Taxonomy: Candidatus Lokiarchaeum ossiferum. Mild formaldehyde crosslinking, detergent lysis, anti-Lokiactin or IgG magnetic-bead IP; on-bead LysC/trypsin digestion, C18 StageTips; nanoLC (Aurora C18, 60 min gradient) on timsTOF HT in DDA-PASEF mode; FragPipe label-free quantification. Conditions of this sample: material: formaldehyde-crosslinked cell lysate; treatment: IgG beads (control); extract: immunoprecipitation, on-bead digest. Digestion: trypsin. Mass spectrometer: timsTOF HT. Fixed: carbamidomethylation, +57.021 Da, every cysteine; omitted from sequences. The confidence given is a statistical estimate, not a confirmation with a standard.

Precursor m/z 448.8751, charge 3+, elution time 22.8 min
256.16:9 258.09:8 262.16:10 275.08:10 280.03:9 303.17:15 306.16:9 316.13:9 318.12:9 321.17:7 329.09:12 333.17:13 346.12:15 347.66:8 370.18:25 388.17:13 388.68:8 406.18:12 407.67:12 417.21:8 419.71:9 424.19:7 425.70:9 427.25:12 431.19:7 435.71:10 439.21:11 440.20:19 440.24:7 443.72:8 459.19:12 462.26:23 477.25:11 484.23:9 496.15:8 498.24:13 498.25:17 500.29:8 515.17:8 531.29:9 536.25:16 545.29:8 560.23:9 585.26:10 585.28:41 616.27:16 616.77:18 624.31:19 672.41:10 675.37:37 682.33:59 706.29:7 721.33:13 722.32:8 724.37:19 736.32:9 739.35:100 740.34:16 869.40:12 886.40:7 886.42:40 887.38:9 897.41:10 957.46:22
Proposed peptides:
1. LCNAFGPSGHER, probability 99%
Modifications: only the fixed ones
Theoretical neutral mass: 1343.6041 Da
Precursor mass error: -0.4 ppm
Intensity explained: 45%
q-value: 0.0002
Organism: Candidatus Lokiarchaeum
Residues the ladder does not order: G9-R12
Explained peaks: 498.25 (y4) | 585.28 (y5) | 682.33 (y6) | 739.35 (y7) | 370.18 (y7^2+) | 886.42 (y8) | 957.46 (y9) | 536.25 (y10^2+) | 616.27 (y11^2+) | 388.17 (b3) | 424.19 (y3-17) | 721.33 (y7-18) | 722.32 (y7-17) | 869.40 (y8-17) | 886.40 (b9-18) | 887.38 (b9-17) | 616.77 (y11^2+ iso1)